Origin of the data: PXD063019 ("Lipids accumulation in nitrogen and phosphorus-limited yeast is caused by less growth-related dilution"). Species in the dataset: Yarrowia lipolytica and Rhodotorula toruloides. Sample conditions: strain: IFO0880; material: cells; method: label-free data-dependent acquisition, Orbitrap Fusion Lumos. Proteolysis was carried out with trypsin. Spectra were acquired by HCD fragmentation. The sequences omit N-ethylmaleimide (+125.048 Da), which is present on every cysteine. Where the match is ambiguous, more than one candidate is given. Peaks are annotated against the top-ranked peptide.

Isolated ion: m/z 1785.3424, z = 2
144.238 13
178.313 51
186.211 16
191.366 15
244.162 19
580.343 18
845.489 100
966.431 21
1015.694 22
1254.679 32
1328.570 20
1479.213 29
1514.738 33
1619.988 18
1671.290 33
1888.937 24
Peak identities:
244.162	y2 +PK
580.343	y6
845.489	y9 +PPA
1254.679	y13
1328.570	b15
Interpretation: ASAPTDAPSPASSSTPAADPSTSSSSPSPQPPAPAPAPK
P(correct): 60%